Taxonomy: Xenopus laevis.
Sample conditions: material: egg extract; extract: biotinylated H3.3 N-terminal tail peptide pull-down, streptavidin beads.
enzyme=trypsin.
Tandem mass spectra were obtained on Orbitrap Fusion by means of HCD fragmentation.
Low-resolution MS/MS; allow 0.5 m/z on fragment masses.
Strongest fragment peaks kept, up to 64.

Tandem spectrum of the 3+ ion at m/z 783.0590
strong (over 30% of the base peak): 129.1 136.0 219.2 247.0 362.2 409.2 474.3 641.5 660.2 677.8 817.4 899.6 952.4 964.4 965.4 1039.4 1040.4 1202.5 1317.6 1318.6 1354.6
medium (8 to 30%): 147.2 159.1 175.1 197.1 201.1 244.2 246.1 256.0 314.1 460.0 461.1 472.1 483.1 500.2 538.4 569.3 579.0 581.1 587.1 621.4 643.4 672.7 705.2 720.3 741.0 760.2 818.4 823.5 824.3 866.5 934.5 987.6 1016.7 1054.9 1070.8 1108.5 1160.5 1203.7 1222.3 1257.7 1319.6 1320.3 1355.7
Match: EDSWSLFKPPPVFPVDNSSAK
Assignment confidence: good, 90%
Not ruled out: none found
PTMs: none | Formula: C109H159N25O33 | Cleavages seen: 8 of 20 | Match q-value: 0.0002 | Order taken from the database: E1-K8, P11-V12, D16-A20
Peak identities:
147.2 → y1
621.4 → y6
720.3 → y7
817.4 → y8
409.2 → y8^2+
964.4 → y9
1160.5 → y11
581.1 → y11^2+
1257.7 → y12
1354.6 → y13
677.8 → y13^2+
129.1 → y1-H2O
201.1 → y2-NH3
314.1 → b3-H2O
500.2 → b4-H2O
587.1 → b5-H2O
159.1 → imm W
818.4 → y8 M+1
1355.7 → y13 M+1